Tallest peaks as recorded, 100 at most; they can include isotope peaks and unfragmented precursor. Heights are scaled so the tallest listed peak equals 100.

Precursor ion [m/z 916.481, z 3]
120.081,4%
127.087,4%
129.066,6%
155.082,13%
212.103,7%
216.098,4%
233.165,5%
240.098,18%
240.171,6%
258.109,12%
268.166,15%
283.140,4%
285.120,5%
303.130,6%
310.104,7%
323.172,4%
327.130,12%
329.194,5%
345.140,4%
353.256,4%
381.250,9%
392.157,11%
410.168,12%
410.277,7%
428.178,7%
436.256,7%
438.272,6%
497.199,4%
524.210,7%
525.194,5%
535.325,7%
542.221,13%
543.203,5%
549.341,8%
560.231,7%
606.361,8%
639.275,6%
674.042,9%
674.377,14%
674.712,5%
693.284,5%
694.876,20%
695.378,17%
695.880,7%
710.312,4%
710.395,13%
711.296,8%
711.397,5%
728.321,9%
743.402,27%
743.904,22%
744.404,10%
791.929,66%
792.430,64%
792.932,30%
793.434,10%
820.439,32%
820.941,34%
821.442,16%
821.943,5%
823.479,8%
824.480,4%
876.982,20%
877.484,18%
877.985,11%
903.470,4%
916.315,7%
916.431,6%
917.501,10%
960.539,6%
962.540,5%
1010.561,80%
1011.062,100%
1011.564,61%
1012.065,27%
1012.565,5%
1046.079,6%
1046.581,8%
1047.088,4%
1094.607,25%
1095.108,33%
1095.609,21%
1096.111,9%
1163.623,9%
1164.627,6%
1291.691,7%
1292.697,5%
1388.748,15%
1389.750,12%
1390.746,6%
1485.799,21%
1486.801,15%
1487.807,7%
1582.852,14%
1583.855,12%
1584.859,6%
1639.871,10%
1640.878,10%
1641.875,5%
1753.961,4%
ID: Q[Deamidated]QSTNPAPGILGPPPPSFHLGGPAVGPR - possible; or QQ[Deamidated]STNPAPGILGPPPPSFHLGGPAVGPR - unlikely
Species: Homo sapiens
Assigned peaks, taking the likeliest candidate: 120.081 = imm(F), 127.087 = PG-CO internal, 155.082 = PG internal, 212.103 = NP internal, 216.098 = QS internal, 240.098 = b2-H2O, 258.109 = b2, 268.166 = PGI internal, 283.140 = NPA internal, 285.120 = STN-H2O internal, 303.130 = STN internal, 323.172 = PAPG internal, 327.130 = b3-H2O, 329.194 = y3, 345.140 = b3, 381.250 = PGIL internal, 428.178 = b4-H2O, 436.256 = PAPGI internal, 438.272 = PGILG internal, 535.325 = PGILGP internal, 542.221 = b5-H2O, 543.203 = b5-NH3, 549.341 = PAPGIL internal, 560.231 = b5, 639.275 = b6-H2O, 694.876 = y14++, 695.378 = y14++ M+1, 695.880 = y14++ M+2, 710.312 = b7-H2O, 710.395 = y8, 711.296 = b7-NH3, 711.397 = y8 M+1, 728.321 = b7, 743.402 = y15++, 743.904 = y15++ M+1, 744.404 = y15++ M+2, 791.929 = y16++, 792.430 = y16++ M+1, 792.932 = y16++ M+2, 793.434 = y16++ M+3, 820.439 = y17++, 820.941 = y17++ M+1, 821.442 = y17++ M+2, 821.943 = y17++ M+3, 823.479 = y9, 824.480 = y9 M+1, 876.982 = y18++, 877.484 = y18++ M+1, 877.985 = y18++ M+2, 960.539 = y10, 1010.561 = y21++, 1011.062 = y21++ M+1, 1011.564 = y21++ M+2, 1012.065 = y21++ M+3, 1046.079 = y22++, 1046.581 = y22++ M+1, 1047.088 = y22++ M+2, 1094.607 = y23++, 1095.108 = y23++ M+1, 1095.609 = y23++ M+2, 1096.111 = y23++ M+3, 1291.691 = y13, 1292.697 = y13 M+1, 1388.748 = y14, 1389.750 = y14 M+1, 1390.746 = y14 M+2, 1485.799 = y15, 1486.801 = y15 M+1, 1487.807 = y15 M+2, 1582.852 = y16, 1583.855 = y16 M+1, 1584.859 = y16 M+2, 1639.871 = y17, 1640.878 = y17 M+1, 1641.875 = y17 M+2

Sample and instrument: The sample is from Homo sapiens. Sample conditions: material: kidney tissue; method: LC-MS/MS, Q Exactive HF. Fragmentation mode: HCD.